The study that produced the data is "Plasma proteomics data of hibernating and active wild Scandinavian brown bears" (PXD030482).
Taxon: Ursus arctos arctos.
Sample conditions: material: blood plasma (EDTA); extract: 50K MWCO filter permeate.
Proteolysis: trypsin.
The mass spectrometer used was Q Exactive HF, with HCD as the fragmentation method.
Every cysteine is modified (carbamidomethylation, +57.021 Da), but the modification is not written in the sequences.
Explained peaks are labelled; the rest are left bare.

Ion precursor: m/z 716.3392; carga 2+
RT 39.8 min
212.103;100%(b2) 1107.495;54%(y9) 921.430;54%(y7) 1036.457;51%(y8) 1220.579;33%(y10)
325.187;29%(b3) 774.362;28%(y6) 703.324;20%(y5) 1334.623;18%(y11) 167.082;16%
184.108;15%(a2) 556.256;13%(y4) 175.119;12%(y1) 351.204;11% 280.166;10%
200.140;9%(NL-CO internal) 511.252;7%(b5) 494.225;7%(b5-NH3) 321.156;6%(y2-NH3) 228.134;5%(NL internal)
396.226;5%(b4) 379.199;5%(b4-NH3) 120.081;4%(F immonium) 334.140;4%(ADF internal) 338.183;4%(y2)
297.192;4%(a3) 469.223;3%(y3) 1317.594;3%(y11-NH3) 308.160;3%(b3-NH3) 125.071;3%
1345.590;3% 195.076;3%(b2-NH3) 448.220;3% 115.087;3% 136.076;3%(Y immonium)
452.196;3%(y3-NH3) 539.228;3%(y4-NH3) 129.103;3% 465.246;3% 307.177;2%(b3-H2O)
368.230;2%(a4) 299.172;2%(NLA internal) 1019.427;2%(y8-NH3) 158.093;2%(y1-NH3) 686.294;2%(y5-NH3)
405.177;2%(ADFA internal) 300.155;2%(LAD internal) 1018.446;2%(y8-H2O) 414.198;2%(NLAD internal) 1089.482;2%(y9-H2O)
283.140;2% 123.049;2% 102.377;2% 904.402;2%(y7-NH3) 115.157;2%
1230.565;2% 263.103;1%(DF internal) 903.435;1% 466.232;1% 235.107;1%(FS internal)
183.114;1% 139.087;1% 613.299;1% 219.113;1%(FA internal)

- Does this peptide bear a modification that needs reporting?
  Modifications to report: none.

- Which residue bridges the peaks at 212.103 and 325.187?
  The residue mass of leucine or isoleucine (L/I) is 113.084, which matches the gap of 113.084.

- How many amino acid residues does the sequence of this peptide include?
  Number of residues: 12.

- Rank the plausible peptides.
  PNLADFAFSMYR
Confidence in the match: near certain, 99%

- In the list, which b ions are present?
  b2, b3, b4 and b5.